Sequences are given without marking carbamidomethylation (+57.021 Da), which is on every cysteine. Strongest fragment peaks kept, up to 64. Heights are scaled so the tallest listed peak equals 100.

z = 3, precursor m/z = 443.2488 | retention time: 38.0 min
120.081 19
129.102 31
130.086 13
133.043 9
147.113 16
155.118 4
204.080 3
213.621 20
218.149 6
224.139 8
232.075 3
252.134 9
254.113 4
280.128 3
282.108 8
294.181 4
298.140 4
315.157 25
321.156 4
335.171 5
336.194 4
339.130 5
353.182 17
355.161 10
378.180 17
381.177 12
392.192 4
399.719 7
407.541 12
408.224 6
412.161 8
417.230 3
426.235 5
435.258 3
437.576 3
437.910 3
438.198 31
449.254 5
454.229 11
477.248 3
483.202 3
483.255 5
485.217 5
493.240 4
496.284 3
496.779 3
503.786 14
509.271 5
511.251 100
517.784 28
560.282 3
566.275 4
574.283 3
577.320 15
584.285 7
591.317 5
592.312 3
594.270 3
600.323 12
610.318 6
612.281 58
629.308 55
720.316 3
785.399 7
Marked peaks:
m/z 147.113: y1 +K
m/z 294.181: y2 +F
m/z 399.719: b7^2
m/z 449.254: b8^2 +V
m/z 517.784: b9^2 +H
m/z 591.317: b10^2 +F
m/z 129.102: y1-H2O
m/z 130.086: y1-NH3
m/z 509.271: b9-NH3^2
m/z 437.576: precursor-NH3^3
m/z 120.081: F immonium
m/z 437.910: precursor-NH3^3 M+1
Proposed peptide: (carb)-ARGSNLRVHFK
P(correct): 25%

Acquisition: Sample from Trichoplusia ni. Experimental condition: strain: High Five cells; material: purified recombinant human UBR4/KCMF1/CALM1 complex with copurified insect proteins; extract: HisTrap affinity and size-exclusion purification. Protein cleavage by trypsin. Instrument: Orbitrap Exploris 480, HCD.